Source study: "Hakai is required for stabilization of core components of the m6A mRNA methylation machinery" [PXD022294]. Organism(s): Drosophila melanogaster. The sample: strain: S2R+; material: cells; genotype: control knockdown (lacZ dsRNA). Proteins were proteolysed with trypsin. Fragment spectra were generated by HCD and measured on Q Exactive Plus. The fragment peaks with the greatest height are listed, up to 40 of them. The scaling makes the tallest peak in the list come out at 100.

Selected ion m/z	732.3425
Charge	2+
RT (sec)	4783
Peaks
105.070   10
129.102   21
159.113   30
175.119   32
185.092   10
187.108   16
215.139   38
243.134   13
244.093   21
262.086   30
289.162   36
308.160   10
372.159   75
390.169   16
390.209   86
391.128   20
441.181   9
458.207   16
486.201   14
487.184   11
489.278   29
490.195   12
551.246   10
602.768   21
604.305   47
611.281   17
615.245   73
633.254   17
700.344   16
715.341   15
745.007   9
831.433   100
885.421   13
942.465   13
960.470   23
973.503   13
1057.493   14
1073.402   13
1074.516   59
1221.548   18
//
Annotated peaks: 175.119 is y_1; 289.162 is y_2; 390.209 is y_3; 489.278 is y_4; 604.305 is y_5; 831.433 is y_7; 960.470 is y_8; 1074.516 is y_9; 1221.548 is y_10; 611.281 is y_10++; 243.134 is b_2; 390.169 is b_3; 633.254 is b_5; 715.341 is y_6-NH3; 942.465 is y_8-H2O; 1057.493 is y_9-NH3; 602.768 is y_10-NH3++; 372.159 is b_3-H2O; 486.201 is b_4-H2O; 487.184 is b_4-NH3; 615.245 is b_5-H2O; 215.139 is a_2; 700.344 is precursor-CH4SO++; 244.093 is NE internal; 262.086 is M(+15.99)N internal; 391.128 is M(+15.99)NE internal; 490.195 is M(+15.99)NEV internal
Putative peptide: EIM(+15.99)NEVQDVTNR [0.99]
Molecular formula: C58H98N18O24S
Matched intensity: 83%
Bonds covered: 9 of 11
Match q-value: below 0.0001
Protein match: Golgin-245 (Golgin245, Q9W1R3)
Position in protein: 1374-1385
Order taken from the database: E1-I2, V6-Q7